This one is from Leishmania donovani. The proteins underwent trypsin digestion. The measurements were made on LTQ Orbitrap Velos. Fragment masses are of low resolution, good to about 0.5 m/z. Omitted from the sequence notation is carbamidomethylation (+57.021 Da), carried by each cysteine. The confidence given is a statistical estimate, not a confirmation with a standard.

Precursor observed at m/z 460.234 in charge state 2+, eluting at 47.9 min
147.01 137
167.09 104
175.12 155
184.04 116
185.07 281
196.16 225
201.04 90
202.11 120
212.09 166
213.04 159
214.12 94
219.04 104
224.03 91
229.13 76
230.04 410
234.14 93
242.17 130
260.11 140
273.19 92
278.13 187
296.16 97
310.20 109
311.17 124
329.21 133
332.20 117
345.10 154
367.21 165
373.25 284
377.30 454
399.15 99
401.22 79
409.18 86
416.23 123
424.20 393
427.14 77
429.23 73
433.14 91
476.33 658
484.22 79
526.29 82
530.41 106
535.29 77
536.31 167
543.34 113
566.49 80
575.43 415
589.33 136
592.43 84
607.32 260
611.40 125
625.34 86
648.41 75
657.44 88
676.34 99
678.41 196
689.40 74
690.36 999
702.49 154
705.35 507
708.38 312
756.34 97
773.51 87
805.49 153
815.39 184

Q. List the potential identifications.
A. NDDVVVMK
Reliability: near certain, 99%

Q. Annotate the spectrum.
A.
ion	m/z
y6	690.36
y4	476.33
y3	377.30
y5	575.43
b2	230.04
y2	278.13
b2-H2O	212.09
b3	345.10
y7	805.49
y2-H2O	260.11
y1	147.01
a2	202.11
b5	543.34
b7-NH3	756.34
b4-NH3	427.14